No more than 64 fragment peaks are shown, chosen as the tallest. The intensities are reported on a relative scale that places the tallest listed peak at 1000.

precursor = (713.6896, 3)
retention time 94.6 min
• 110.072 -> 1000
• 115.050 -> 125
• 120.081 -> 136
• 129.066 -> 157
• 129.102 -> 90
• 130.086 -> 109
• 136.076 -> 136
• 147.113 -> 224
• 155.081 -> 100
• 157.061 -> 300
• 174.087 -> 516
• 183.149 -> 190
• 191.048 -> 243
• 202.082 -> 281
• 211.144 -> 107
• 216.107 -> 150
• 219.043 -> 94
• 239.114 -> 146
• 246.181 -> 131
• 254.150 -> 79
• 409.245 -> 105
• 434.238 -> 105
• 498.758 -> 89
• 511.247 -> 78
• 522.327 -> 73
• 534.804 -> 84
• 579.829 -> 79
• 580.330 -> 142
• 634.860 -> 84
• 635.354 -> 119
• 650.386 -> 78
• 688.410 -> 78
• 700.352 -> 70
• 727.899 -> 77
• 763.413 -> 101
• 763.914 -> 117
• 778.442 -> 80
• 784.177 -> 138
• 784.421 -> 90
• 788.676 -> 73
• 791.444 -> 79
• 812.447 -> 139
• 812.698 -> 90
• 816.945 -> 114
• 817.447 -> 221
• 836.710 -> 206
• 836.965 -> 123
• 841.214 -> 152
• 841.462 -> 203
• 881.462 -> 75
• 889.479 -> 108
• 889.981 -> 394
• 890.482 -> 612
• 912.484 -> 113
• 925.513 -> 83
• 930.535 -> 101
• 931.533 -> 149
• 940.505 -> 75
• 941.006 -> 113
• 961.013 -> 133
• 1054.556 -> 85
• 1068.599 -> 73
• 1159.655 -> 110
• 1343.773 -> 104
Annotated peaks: 147.113 (y1); 246.181 (y2); 409.245 (y3); 522.327 (y4); 650.386 (y5); 778.442 (y6); 925.513 (y7); 1054.556 (y8); 912.484 (y15^2+); 961.013 (y16^2+); 219.043 (b2); 129.102 (y1-H2O); 130.086 (y1-NH3); 191.048 (a2); 120.081 (immonium F); 136.076 (immonium Y)
Call: DCPSGRLNLEEFQQLYVK
Match probability: 99%
Modified residues: none; Molecular formula: C94H147N25O30S; Monoisotopic mass: 2138.0466 Da; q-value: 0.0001; Measured neutral mass: 2138.047 Da; Stretches of unproven order: D1-C2, S4-E10

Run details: This one is from Mus musculus. Experimental condition: strain: C57BL/10J; extract: SDS lysate, MED FASP LysC and trypsin digest. Protease: trypsin. Peptides were fragmented with HCD and the spectra were recorded on Q Exactive HF.